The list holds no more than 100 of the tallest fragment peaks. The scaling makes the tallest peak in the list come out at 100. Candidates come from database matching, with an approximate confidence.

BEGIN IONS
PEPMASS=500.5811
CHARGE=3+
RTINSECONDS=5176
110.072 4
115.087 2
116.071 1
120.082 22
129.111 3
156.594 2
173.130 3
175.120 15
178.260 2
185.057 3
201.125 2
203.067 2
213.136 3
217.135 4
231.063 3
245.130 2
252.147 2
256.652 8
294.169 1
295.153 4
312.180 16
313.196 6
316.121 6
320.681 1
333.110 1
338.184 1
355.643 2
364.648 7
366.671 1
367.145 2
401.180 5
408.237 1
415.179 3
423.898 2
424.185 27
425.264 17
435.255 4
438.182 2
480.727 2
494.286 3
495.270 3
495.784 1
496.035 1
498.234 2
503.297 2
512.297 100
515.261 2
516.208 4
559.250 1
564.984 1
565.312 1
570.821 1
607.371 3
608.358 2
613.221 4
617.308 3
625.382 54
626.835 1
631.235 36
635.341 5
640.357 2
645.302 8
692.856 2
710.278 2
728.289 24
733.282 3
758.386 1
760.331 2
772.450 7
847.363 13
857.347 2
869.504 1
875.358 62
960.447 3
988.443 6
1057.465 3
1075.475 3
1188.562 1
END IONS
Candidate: DDERDPFLSLHR (0.99)
Molecular formula: C64H98N20O22 | Calculated mass: 1498.7165 Da | Share of listed intensity explained: 86% | Source protein: Probable molecular chaperone small heat shock protein, hsp20 family (RHE_CH01245, Q2KAT6) | Protein positions: 23-34 | Species: Rhizobium etli | Measured neutral mass: 1498.721 Da
Peak labels: 110.072 is immonium H, 120.082 is immonium F, 156.594 is y2++, 173.130 is LS-CO internal, 175.120 is y1, 201.125 is LS internal, 203.067 is a2, 213.136 is y3++, 217.135 is PF-CO internal, 231.063 is b2, 245.130 is PF internal, 256.652 is y4++, 294.169 is y2-H2O, 295.153 is y2-NH3, 312.180 is y2, 313.196 is y5++, 316.121 is b5++, 338.184 is SLH internal, 355.643 is b6-H2O++, 364.648 is b6++, 401.180 is DER internal, 408.237 is y3-NH3, 423.898 is y10+++, 425.264 is y3, 435.255 is y7++, 438.182 is b7++, 494.286 is y4-H2O, 495.270 is y4-NH3, 498.234 is ERDP internal, 512.297 is y4, 516.208 is b4, 570.821 is y9++, 607.371 is y5-H2O, 608.358 is y5-NH3, 613.221 is b5-H2O, 625.382 is y5, 626.835 is y10-NH3++, 631.235 is b5, 635.341 is y10++, 692.856 is y11++, 710.278 is b6-H2O, 728.289 is b6, 772.450 is y6, 847.363 is a7, 857.347 is b7-H2O, 869.504 is y7, 875.358 is b7, 960.447 is a8, 988.443 is b8, 1057.465 is b9-H2O, 1075.475 is b9, 1188.562 is b10

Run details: Sample source (organism): Rhizobium etli CFN 42. Recorded for this sample: strain: CFN42; material: bacteroids from root nodules; setting: symbiosis with Phaseolus vulgaris; time: 18 days post-inoculation. Proteins were cut into peptides with trypsin. Which instrument and fragmentation? LTQ and HCD.